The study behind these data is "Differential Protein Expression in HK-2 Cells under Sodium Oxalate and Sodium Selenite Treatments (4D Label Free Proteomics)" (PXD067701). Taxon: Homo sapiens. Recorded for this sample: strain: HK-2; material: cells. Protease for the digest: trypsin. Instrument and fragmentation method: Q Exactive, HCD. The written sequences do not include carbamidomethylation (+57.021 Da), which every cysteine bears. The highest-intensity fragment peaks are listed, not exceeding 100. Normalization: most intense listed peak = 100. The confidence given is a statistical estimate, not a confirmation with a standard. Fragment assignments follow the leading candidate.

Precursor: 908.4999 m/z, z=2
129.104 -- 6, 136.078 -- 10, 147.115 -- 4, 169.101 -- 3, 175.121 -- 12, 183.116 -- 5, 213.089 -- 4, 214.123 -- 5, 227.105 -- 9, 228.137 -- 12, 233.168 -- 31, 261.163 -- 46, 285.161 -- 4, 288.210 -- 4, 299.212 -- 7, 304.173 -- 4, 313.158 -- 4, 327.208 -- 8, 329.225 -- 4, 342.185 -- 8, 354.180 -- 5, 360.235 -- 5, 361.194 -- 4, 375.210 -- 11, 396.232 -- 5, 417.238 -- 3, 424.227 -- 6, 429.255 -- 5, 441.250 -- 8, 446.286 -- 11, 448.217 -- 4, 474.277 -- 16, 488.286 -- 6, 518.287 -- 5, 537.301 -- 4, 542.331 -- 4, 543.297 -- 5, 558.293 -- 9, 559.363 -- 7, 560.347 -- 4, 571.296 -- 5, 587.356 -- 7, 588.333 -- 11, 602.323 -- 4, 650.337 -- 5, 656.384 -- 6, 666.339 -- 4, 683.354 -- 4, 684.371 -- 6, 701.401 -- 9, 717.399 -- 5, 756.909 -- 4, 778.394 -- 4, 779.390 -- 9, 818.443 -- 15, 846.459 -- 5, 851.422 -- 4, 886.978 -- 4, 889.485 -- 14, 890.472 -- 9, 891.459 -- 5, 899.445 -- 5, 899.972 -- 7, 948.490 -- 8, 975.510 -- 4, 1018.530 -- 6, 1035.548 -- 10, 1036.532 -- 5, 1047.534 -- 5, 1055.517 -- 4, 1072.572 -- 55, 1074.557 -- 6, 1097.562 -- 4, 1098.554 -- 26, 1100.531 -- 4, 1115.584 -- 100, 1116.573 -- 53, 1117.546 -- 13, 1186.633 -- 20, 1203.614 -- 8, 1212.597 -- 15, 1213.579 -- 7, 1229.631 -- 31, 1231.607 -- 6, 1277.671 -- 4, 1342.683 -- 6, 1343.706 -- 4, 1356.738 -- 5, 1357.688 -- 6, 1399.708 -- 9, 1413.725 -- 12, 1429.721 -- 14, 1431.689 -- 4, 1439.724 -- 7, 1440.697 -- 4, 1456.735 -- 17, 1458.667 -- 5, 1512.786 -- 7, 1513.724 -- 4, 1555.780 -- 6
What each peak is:
m/z 175.121: y1 +R
m/z 288.210: y2 +I
m/z 717.399: y5 +EEK[+43.0058]
m/z 818.443: y6 +T
m/z 889.485: y7 +A
m/z 1018.530: y8 +E
m/z 1115.584: y9 +P
m/z 558.293: y9++
m/z 1229.631: y10 +N
m/z 1342.683: y11 +L
m/z 1399.708: y12 +G
m/z 1456.735: y13 +G
m/z 1555.780: y14 +V
m/z 778.394: y14++
m/z 261.163: b2 +IF
m/z 360.235: b3 +V
m/z 474.277: b5 +GG
m/z 587.356: b6 +L
m/z 701.401: b7 +N
m/z 1357.688: b13
m/z 1097.562: y9-H2O
m/z 1098.554: y9-NH3
m/z 1212.597: y10-NH3
m/z 1439.724: y13-NH3
m/z 684.371: b7-NH3
m/z 233.168: a2
m/z 899.972: precursor-NH3++
m/z 214.123: internal VGG
m/z 227.105: internal PE
m/z 228.137: internal LN
m/z 285.161: internal GLN
m/z 327.208: internal VGGL
m/z 361.194: internal FVGG
Ranked matches:
1. IFVGGLNPEATEEK[+43.0058]IR - probable
Formula: C80H130N22O26
Error: +17.9 ppm
Explained intensity: 48%
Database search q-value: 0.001
Neutral mass: 1814.985 Da
Residues whose order the peaks leave open: I1-F2